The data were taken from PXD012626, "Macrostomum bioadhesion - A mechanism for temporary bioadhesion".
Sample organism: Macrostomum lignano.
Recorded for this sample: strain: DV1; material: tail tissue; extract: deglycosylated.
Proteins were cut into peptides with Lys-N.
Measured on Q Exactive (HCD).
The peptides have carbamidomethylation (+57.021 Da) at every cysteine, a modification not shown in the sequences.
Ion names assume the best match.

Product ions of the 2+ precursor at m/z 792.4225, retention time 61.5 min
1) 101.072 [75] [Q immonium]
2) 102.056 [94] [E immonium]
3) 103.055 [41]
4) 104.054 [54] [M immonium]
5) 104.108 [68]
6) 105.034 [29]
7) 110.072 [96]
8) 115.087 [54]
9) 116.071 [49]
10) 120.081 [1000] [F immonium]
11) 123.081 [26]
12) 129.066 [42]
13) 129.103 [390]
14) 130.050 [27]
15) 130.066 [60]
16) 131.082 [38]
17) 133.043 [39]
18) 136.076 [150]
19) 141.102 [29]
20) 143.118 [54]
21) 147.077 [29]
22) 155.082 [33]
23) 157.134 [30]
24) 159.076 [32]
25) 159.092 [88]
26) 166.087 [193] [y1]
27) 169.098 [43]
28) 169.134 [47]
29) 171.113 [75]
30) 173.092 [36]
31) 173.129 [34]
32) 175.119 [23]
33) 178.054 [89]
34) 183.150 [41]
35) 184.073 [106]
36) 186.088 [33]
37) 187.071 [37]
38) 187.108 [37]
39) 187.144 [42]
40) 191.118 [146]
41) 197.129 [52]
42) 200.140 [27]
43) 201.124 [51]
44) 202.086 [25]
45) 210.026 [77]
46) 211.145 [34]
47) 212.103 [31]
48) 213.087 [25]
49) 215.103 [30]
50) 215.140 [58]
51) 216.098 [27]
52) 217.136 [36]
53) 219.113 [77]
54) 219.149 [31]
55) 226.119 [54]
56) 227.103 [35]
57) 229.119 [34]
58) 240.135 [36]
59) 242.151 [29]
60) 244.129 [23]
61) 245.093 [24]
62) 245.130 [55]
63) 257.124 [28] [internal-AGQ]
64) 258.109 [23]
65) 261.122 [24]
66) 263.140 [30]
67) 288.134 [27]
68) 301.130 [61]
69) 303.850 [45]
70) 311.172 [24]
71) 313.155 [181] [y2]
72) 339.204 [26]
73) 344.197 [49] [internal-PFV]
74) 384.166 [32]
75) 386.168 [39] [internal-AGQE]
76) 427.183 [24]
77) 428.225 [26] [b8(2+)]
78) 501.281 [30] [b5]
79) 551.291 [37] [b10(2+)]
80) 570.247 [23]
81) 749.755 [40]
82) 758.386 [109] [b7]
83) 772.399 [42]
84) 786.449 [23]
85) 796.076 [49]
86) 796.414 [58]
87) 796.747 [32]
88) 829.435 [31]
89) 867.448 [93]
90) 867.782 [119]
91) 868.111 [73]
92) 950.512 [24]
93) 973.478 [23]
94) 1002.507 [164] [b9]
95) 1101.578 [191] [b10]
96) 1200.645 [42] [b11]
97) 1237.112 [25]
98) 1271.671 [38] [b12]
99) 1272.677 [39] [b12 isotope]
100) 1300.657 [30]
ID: KLMAGQEPFVVAFF, almost certain
Precursor error: +5.5 ppm
Peptide ends: one end was not made by the enzyme